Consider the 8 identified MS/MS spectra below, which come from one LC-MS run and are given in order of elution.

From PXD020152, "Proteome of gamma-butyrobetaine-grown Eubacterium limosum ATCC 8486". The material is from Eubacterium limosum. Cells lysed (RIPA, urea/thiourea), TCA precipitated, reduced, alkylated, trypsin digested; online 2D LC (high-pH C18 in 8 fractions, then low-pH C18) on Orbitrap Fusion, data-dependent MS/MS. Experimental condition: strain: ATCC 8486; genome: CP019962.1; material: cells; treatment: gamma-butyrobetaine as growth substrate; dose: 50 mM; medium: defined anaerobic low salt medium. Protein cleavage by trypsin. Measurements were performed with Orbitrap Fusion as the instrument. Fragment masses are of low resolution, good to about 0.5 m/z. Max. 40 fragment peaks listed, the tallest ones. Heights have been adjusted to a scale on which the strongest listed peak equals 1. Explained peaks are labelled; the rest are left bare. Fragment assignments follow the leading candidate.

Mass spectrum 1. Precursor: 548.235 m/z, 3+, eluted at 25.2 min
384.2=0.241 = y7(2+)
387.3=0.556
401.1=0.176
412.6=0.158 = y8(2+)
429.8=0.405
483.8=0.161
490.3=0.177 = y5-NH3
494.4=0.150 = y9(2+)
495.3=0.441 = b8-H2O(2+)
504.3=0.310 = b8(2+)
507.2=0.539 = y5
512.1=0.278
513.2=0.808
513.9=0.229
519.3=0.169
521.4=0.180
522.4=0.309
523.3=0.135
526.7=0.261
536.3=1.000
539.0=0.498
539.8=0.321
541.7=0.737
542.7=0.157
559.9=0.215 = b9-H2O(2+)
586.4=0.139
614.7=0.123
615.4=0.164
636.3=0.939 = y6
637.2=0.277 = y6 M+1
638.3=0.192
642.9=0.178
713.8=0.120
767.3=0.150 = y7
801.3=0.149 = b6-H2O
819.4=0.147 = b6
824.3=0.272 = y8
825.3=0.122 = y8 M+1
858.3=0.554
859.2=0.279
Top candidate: EYHEPYGMESAMAK
Reliability: 0.99
Theoretical neutral mass: 1641.6803 Da

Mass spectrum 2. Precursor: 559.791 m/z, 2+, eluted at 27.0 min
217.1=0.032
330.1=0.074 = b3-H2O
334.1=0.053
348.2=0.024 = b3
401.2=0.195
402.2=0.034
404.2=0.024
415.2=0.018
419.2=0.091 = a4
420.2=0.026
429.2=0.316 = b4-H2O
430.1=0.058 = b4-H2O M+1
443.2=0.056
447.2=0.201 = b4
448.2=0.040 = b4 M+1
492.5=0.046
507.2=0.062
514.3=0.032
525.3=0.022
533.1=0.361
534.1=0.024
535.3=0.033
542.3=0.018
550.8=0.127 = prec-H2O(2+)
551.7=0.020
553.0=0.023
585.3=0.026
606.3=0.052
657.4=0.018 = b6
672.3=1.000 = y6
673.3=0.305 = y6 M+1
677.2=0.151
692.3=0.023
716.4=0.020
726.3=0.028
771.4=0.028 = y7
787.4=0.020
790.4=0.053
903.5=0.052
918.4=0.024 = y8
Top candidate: EAFVPIEEGK
Reliability: 0.90
Theoretical neutral mass: 1117.5655 Da; Protein match: Cysteine--tRNA ligase (cysS, A0AAC9QVI0)

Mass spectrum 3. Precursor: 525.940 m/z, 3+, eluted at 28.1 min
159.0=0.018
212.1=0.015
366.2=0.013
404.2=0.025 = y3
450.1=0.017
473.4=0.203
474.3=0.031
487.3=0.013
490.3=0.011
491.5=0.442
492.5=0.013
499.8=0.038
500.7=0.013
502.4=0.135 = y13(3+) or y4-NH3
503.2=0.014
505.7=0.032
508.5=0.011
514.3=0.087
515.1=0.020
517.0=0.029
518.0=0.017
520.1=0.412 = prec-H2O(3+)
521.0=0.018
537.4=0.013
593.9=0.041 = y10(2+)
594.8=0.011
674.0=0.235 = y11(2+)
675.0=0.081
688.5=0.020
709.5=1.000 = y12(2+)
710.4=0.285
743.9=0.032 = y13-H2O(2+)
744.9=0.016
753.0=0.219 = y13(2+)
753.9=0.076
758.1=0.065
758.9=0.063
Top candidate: ASAC(cam)NVIEVIDKEK
Reliability: 0.99
Theoretical neutral mass: 1574.7974 Da; Protein match: D-alanine--D-alanine ligase (ddl, A0A6N2Z8H5)

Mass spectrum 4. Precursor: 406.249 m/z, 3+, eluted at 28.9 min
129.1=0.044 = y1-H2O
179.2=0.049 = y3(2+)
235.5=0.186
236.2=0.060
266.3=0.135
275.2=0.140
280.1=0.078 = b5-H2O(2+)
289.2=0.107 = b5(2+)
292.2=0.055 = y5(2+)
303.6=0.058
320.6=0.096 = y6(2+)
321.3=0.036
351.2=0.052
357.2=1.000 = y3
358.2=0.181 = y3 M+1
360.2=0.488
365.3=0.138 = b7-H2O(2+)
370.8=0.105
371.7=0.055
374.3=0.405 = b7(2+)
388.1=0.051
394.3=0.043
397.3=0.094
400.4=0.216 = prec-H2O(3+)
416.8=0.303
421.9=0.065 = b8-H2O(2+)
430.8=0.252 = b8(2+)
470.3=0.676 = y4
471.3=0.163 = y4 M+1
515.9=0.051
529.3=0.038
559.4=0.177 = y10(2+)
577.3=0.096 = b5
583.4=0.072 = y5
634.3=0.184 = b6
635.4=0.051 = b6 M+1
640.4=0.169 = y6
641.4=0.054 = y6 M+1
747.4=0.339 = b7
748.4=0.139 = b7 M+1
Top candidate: VKDFSGIIPIK
Reliability: 0.99
Theoretical neutral mass: 1215.7227 Da; Protein match: Glycosyl transferase family 2 (B2M23_07250, A0AAC9QTE5)

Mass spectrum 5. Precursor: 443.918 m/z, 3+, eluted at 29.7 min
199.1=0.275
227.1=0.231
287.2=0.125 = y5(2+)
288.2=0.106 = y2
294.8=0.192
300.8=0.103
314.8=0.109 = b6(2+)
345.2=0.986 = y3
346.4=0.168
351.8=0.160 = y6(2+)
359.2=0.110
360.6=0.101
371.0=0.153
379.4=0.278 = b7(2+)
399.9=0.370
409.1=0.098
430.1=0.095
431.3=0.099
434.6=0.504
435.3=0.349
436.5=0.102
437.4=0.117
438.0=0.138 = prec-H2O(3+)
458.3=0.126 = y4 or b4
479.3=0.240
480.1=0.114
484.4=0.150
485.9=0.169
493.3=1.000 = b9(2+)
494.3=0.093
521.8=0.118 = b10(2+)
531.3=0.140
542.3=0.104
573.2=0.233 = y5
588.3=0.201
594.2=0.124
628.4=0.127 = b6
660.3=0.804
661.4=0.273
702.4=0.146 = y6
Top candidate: KITDGLEDLGIR
Reliability: 0.99
Theoretical neutral mass: 1328.7300 Da; Protein match: Cobalamin-binding protein (B2M23_05770, A0AAC9W1W5)

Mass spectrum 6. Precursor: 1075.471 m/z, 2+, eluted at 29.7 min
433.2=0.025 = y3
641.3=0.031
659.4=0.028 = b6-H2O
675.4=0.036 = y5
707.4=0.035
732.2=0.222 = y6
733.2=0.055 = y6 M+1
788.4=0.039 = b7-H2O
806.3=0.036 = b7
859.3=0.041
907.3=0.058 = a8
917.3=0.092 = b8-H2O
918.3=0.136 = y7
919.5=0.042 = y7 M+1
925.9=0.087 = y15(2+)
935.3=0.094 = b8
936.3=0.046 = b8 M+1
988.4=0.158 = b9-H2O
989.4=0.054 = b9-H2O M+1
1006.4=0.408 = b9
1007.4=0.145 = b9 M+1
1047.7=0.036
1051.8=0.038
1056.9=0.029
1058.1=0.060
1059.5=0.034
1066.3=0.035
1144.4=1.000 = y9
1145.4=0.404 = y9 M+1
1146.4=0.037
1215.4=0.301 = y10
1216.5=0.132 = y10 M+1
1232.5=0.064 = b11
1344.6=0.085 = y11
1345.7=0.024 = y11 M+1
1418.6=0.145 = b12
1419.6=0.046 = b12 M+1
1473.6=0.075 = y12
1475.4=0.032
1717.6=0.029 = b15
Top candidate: EAVFTEEEAPEWGNQEER
Reliability: 0.99
Theoretical neutral mass: 2148.9236 Da; Protein match: Acetyl-CoA decarbonylase/synthase complex subunit delta (acsD, A0AAC9QTQ6)

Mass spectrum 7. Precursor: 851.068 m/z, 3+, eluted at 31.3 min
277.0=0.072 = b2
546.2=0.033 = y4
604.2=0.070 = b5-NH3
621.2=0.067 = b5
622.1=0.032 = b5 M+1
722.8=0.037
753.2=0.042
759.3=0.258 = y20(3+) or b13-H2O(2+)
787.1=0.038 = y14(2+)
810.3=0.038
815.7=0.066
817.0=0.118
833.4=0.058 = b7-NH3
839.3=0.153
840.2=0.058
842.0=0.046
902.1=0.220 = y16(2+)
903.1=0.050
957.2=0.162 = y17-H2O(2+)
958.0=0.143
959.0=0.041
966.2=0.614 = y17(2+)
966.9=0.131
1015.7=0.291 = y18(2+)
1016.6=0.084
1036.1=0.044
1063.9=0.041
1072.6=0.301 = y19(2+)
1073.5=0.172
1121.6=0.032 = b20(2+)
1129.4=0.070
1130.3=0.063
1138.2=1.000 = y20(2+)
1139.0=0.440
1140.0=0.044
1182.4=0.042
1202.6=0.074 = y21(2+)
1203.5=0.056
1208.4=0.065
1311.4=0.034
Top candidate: FEMNVQTEEIENAGNEAVVHYK
Reliability: 0.99
Theoretical neutral mass: 2550.1697 Da

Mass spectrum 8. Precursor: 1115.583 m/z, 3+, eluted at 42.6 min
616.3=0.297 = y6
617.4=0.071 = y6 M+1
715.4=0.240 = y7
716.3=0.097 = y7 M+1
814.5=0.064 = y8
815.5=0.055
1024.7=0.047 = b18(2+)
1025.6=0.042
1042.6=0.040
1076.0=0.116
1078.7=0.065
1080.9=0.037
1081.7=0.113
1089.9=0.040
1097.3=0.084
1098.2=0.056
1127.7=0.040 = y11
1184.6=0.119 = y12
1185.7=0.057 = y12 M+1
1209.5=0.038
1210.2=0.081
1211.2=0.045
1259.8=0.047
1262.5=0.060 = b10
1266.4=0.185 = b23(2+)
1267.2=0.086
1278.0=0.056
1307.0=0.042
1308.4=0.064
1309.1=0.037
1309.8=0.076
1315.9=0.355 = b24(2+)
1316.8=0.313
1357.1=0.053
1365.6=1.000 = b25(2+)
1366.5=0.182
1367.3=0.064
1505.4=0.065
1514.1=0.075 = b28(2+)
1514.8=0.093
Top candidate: REEDDVYLEIPVTFAQAALGAELVVPTVDGK
Reliability: 0.90
Theoretical neutral mass: 3343.7188 Da; Protein match: Chaperone protein DnaJ (dnaJ, A0AAC9QTW9)